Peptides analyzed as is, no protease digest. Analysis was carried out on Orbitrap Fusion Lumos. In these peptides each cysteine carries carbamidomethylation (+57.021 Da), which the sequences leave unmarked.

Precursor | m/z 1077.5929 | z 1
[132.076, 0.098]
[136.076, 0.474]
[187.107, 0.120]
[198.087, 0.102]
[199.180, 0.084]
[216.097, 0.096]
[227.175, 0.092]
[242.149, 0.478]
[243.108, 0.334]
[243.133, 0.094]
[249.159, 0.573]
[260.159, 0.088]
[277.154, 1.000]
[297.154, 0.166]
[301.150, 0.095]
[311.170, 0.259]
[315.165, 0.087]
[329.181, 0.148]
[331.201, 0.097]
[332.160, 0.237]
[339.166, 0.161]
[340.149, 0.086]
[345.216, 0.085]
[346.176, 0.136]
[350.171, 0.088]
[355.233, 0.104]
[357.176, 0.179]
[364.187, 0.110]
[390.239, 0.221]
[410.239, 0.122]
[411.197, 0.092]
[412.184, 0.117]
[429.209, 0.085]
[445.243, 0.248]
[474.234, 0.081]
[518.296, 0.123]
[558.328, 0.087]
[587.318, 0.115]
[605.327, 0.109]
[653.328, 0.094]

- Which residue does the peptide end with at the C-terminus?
  L/I, leucine or isoleucine.

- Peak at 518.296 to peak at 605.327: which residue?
  The residue matching the gap of 87.031 is serine (S), residue mass 87.032.

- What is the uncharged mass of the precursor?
  Multiplying (m/z − 1.00728) by 1 gives a neutral mass of 1076.586 Da.

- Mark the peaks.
  y2 260.16; b2 277.15; b3 390.24; b4 518.30; b5 605.33; y2-H2O 242.15; b5-H2O 587.32; a2 249.16; internal-QSV-H2O 297.15; internal-SVN 301.15; internal-LQS-H2O 311.17; internal-QSV 315.17; internal-LQS 329.18; internal-LLQ 355.23; internal-QSVN 429.21; imm. Y 136.08

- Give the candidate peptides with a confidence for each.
  YLLQSVNQL
Confidence: very high
Runners-up: n/a